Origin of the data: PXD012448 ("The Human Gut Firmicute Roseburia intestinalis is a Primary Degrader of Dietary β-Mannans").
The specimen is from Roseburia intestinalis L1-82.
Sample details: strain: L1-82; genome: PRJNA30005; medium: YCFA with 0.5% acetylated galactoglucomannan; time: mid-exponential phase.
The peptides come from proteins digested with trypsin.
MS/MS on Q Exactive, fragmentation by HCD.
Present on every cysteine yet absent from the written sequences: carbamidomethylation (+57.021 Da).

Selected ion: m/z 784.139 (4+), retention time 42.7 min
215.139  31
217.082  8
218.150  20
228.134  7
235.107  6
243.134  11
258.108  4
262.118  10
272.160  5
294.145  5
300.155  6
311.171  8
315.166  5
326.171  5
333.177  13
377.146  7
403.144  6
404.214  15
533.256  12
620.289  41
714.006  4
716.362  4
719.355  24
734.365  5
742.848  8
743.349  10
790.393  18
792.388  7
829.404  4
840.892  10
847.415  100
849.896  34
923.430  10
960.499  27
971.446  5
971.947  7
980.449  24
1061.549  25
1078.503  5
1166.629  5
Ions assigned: y2 +AK (218.150) | y3 +D (333.177) | y4 +A (404.214) | y5 +E (533.256) | y6 +S (620.289) | y7 +V (719.355) | y8 +A (790.393) | y9 +G (847.415) | y10 +I (960.499) | y11 +T (1061.549) | b2 +EL (243.134) | b6 (734.365) | b12++ (742.848) | b13++ +V (792.388) | b14++ +D (849.896) | b15++ +F (923.430) | b16++ +N (980.449) | y3-H2O (315.166) | y9-H2O (829.404) | b3-H2O (326.171) | b6-H2O (716.362) | b14-H2O++ (840.892) | b16-H2O++ (971.446) | b16-NH3++ (971.947) | b18-H2O++ (1078.503) | a2 (215.139) | int TD (217.082) | int NI (228.134) | int EQ (258.108) | int FN (262.118) | int TIG (272.160) | int DFN (377.146) | int SEAD (403.144) | b12++ 13C (743.349)
Peptide: ELTDKFKEQYSDVDFNITIGAVSEADAK (very high)
Mods: none; Formula: C138H213N33O50; Matched intensity: 94%; Bonds covered: 17 of 27; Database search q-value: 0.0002; Protein: ABC transporter, solute-binding protein (cycB_1, C7GE38); Taxon: Roseburia intestinalis; Order not fixed by the main ion series: E1-L2, T3-F6, K7-D12, A27-K28